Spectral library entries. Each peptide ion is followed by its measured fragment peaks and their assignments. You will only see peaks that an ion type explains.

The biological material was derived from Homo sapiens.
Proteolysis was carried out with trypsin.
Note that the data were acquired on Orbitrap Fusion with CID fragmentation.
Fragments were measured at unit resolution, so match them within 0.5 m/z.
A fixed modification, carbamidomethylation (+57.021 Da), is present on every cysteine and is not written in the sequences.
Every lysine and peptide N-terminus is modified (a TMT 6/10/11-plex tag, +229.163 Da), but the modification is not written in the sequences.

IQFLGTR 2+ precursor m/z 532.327
m/z=175.1, I=35 = y1
m/z=315.3, I=45 = a1
m/z=343.2, I=65 = b1
m/z=471.3, I=51 = b2
m/z=523.5, I=100 = prec-H2O++
m/z=593.4, I=27 = y5
m/z=618.4, I=70 = b3
m/z=619.4, I=30 = b3 13C
m/z=703.5, I=24 = a4 or y6-H2O
m/z=721.5, I=100 = y6
m/z=722.4, I=36 = y6 13C
m/z=731.5, I=93 = b4
m/z=732.4, I=32 = b4 13C
m/z=788.5, I=43 = b5
m/z=789.5, I=19 = b5 13C
m/z=889.6, I=72 = b6
m/z=890.6, I=27 = b6 13C
Match probability: 95%
Could also be: LQFLGTR (prob. 5%)

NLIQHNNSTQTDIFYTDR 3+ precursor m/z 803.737
m/z=475.3, I=46 = b6++
m/z=532.4, I=63 = b7++
m/z=554.3, I=37 = y4
m/z=570.4, I=39 = b3
m/z=576.2, I=51 = b8++
m/z=626.7, I=26 = b9++
m/z=690.6, I=35 = b10++
m/z=698.5, I=100 = b4
m/z=701.4, I=41 = y5
m/z=814.5, I=46 = y6
m/z=929.4, I=89 = y7
m/z=1030.4, I=31 = y8
m/z=1259.6, I=39 = y10
m/z=1260.6, I=28 = y10 13C
m/z=1346.7, I=26 = y11
Match probability: 99%